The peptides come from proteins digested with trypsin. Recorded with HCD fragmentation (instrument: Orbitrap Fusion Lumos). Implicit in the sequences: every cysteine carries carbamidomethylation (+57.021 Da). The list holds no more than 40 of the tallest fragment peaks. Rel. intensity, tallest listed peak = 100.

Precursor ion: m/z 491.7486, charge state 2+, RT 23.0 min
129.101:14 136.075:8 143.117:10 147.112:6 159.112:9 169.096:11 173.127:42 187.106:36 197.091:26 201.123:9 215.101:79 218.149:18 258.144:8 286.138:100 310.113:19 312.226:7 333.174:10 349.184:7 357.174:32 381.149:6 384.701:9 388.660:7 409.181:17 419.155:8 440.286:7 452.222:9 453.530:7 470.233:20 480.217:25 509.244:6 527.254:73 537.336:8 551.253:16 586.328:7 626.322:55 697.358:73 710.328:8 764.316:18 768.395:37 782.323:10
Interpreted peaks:
ion	m/z
y1	147.112
y2	218.149
y3	333.174
y4	470.233
y5	527.254
y6	626.322
y7	697.358
y7++	349.184
y8	768.395
y8++	384.701
b2	215.101
b3	286.138
b4	357.174
y1-H2O	129.101
y2-NH3	201.123
y4-H2O	452.222
y5-H2O	509.244
b2-H2O	197.091
a2	187.106
a3	258.144
internal GHD	310.113
internal GHDA	381.149
internal VGHD	409.181
Candidate: (fo)-SVAAVGHDAK (confidence 80%) / S(fo)VAAVGHDAK (confidence 5%)
The doubt is over which residue is modified.